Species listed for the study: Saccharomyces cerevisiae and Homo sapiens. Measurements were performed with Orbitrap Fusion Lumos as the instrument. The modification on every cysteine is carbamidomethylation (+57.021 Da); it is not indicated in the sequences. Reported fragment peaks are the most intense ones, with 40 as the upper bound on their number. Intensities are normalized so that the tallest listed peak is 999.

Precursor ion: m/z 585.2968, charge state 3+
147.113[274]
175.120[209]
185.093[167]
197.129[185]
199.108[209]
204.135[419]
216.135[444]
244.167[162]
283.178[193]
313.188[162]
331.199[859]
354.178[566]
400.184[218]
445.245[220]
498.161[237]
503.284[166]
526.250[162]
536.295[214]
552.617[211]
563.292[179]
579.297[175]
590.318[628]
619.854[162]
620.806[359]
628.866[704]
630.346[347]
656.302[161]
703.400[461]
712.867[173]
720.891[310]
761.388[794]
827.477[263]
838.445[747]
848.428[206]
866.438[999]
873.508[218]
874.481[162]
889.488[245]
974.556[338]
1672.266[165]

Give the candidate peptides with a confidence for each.
- SKS[+79.9663]DPGKTGLLSVAEGK (98%)

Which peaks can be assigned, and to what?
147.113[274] y1
175.120[209] none
185.093[167] none
197.129[185] none
199.108[209] b2-NH3
204.135[419] y2
216.135[444] b2
244.167[162] none
283.178[193] internal PGK
313.188[162] none
331.199[859] none
354.178[566] none
400.184[218] b4-H3PO4
445.245[220] none
498.161[237] b4
503.284[166] y5
526.250[162] b10++
536.295[214] none
552.617[211] none
563.292[179] none
579.297[175] precursor-H2O+++
590.318[628] y6
619.854[162] none
620.806[359] none
628.866[704] y13++
630.346[347] none
656.302[161] none
703.400[461] y7
712.867[173] none
720.891[310] y15-H3PO4++
761.388[794] none
827.477[263] none
838.445[747] none
848.428[206] none
866.438[999] none
873.508[218] y9
874.481[162] none
889.488[245] none
974.556[338] y10
1672.266[165] none

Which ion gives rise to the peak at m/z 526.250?
Identity of m/z 526.250: b10++ - the first 10 residues (SKSDPGKTGL), charge 2+.

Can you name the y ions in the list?
y1, y2, y5, y6, y7, y9, y10 and y13.